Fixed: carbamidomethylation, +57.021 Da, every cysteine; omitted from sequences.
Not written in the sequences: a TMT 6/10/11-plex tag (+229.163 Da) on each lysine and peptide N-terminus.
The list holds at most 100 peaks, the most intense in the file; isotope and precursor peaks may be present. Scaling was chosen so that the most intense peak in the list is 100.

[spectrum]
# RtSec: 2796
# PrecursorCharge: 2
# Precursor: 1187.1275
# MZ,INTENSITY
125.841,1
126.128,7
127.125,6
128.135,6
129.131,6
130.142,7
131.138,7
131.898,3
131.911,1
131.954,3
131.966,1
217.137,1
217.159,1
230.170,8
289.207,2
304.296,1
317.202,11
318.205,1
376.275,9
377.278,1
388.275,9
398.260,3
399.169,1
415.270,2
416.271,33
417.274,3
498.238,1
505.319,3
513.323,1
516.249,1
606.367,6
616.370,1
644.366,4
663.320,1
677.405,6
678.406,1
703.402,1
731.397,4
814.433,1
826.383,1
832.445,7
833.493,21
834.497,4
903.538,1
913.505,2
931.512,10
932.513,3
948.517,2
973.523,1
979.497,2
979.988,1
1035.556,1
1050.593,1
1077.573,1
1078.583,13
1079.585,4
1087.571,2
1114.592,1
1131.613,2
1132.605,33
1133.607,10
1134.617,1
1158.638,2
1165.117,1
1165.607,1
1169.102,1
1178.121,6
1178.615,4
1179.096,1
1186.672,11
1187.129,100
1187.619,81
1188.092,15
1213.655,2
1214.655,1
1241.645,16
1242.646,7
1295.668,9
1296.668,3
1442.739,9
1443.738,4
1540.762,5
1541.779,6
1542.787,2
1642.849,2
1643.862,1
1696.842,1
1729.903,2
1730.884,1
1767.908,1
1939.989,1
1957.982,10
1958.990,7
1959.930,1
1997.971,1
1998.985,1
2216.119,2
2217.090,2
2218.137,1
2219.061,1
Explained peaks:
| m/z | ion |
|---|---|
| 376.275 | y1 +K |
| 505.319 | y2 +E |
| 606.367 | y3 +T |
| 677.405 | y4 +A |
| 833.493 | y6 +GV |
| 948.517 | y7 +D |
| 1035.556 | y8 +S |
| 1132.605 | y9 +P |
| 1295.668 | y10 +Y |
| 1442.739 | y11 +F |
| 1642.849 | y13 +TV |
| 1729.903 | y14 +S |
| 1957.982 | y16 +PM |
| 979.497 | y16++ |
| 317.202 | b1 +S |
| 416.271 | b2 +V |
| 513.323 | b3 +P |
| 644.366 | b4 +M |
| 731.397 | b5 +S |
| 832.445 | b6 +T |
| 931.512 | b7 +V |
| 1078.583 | b8 +F |
| 1241.645 | b9 +Y |
| 1540.762 | b12 +PSD |
| 1696.842 | b14 +GV |
| 1997.971 | b17 +ATE |
| 1114.592 | y9-H2O |
| 398.260 | b2-H2O |
| 814.433 | b6-H2O |
| 913.505 | b7-H2O |
| 289.207 | a1 |
| 388.275 | a2 |
| 616.370 | a4 |
| 703.402 | a5 |
| 1050.593 | a8 |
| 1213.655 | a9 |
| 1178.121 | prec-H2O++ |
| 1187.129 | prec++ |
| 516.249 | PMSTV internal |
| 663.320 | PMSTVF internal |
| 230.170 | cleaved tag |
| 126.128 | tag reporter |
| 127.125 | tag reporter |
| 128.135 | tag reporter |
| 129.131 | tag reporter |
| 130.142 | tag reporter |
| 131.138 | tag reporter |
| 318.205 | b1 isotope |
| 377.278 | y1 isotope |
| 417.274 | b2 isotope |
| 678.406 | y4 isotope |
| 834.497 | y6 isotope |
| 932.513 | b7 isotope |
| 1079.585 | b8 isotope |
| 1133.607 | y9 isotope |
| 1134.617 | y9 2nd isotope |
| 1178.615 | prec-H2O++ isotope |
| 1214.655 | a9 isotope |
| 1242.646 | b9 isotope |
| 1296.668 | y10 isotope |
| 1443.738 | y11 isotope |
| 1643.862 | y13 isotope |
| 1958.990 | y16 isotope |
| 1998.985 | b17 isotope |
Call: SVPMSTVFYPSDGVATEK
Probability: 99%
Modified residues: only the fixed ones | Matched intensity: 74% | Cleavages seen: 16 of 17 | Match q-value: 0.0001 | Protein match: Transketolase (Tkt, P50137) | Protein's organism: Rattus norvegicus | Measured neutral mass: 2372.240 Da

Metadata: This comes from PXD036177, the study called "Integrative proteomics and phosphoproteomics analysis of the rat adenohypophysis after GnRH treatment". The sample is from Rattus norvegicus. Conditions of this sample: material: adenohypophysis; multiplexed conditions: negative control and GnRH (gonadorelin) treated. The protease used was trypsin. Note that the data were acquired on Q Exactive HF with HCD fragmentation.